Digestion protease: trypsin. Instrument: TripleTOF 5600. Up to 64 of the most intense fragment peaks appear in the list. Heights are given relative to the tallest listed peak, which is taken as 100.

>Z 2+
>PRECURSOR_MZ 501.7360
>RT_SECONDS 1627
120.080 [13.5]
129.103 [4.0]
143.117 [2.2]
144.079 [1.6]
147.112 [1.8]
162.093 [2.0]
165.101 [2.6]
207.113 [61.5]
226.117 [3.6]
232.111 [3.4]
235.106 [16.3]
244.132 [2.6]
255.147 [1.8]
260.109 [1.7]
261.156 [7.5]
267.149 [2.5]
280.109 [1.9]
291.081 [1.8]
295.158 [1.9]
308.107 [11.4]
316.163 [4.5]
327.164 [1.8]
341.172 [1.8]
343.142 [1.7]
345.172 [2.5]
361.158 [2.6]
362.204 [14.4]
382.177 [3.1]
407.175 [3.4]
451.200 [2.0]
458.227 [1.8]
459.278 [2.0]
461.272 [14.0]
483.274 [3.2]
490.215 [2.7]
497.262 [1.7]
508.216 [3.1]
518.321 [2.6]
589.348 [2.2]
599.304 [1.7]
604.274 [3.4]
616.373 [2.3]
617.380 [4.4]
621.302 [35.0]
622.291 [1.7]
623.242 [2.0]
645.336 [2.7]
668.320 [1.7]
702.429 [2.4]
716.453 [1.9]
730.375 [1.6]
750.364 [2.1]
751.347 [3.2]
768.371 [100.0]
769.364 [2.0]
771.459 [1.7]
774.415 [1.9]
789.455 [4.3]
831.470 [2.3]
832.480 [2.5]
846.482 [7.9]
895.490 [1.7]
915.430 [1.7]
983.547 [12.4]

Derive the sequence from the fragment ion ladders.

For the precursor at m/z 501.7360 in charge state 2+, the neutral mass is 1001.457 Da.

In the y series, reading runs from the C-terminus and begins at water plus a proton (19.018):
y1 147.112: +128.094 = K
y2 261.156: +114.044 = N
y3 362.204: +101.048 = T
y4 461.272: +99.068 = V
y5 621.302: +160.030 = C(+57.02)
y6 768.371: +147.069 = F
y7 915.430: +147.059 = F
Taking the last y ion from MH+ leaves 87.03 = S

From a start of one proton (1.007), the b ions read from the N-terminal end:
b2 235.106: +234.099 = perhaps A + Y, or F + S, or H + P (order unknown)
b3 382.177: +147.071 = F

The matching peptide is SFFC[+57.0215]VTNK; 1001.464 Da is its calculated mass.

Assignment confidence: very high
Peaks accounted for: 147.112 -> y1; 261.156 -> y2; 362.204 -> y3; 461.272 -> y4; 621.302 -> y5; 768.371 -> y6; 915.430 -> y7; 458.227 -> y7²⁺; 235.106 -> b2; 382.177 -> b3; 129.103 -> y1-H2O; 244.132 -> y2-NH3; 345.172 -> y3-NH3; 604.274 -> y5-NH3; 750.364 -> y6-H2O; 751.347 -> y6-NH3; 207.113 -> a2; 308.107 -> FC[+57.0215] internal; 407.175 -> FC[+57.0215]V internal; 120.080 -> imm. F